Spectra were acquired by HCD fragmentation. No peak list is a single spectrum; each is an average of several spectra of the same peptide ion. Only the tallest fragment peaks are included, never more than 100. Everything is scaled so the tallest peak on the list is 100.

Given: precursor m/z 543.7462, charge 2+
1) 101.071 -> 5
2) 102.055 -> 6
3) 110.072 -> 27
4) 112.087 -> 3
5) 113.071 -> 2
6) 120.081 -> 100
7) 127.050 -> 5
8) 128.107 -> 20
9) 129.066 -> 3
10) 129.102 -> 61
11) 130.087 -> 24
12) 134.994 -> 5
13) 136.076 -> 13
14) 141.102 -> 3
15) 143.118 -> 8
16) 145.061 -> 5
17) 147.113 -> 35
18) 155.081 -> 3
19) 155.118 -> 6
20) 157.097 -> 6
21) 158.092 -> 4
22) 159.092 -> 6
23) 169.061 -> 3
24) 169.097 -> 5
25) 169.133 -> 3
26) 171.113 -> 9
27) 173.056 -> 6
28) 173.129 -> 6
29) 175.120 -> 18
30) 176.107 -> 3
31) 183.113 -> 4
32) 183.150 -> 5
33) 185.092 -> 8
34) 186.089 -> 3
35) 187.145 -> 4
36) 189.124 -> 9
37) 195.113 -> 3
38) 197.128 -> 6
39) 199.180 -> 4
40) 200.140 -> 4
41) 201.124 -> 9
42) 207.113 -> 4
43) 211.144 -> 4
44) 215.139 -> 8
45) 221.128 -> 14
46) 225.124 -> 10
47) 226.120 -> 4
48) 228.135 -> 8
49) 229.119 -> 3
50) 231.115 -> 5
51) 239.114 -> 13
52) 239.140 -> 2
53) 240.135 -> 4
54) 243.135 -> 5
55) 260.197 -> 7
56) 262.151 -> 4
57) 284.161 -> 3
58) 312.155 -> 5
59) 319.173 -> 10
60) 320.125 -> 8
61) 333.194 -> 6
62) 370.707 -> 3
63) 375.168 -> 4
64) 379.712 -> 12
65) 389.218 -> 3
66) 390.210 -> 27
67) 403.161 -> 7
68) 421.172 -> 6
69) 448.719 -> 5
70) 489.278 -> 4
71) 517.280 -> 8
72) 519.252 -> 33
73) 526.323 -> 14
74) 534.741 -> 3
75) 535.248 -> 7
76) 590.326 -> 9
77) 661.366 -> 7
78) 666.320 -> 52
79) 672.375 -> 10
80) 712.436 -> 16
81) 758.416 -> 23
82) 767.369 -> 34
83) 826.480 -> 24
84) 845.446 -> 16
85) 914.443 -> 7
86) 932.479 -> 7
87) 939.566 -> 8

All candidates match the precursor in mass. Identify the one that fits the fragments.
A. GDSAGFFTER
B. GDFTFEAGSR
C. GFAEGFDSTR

Option B: GDFTFEAGSR.

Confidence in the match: 99%
Fragment assignments:
m/z 102.055: immonium E
m/z 112.087: immonium R-NH3
m/z 120.081: immonium F
m/z 145.061: a2
m/z 158.092: y1-NH3
m/z 173.056: b2
m/z 175.120: y1
m/z 262.151: y2
m/z 319.173: y3
m/z 320.125: b3
m/z 390.210: y4
m/z 403.161: b4-H2O
m/z 421.172: b4
m/z 448.719: y8-H2O^2
m/z 519.252: y5
m/z 534.741: precursor-H2O^2
m/z 666.320: y6
m/z 767.369: y7
m/z 914.443: y8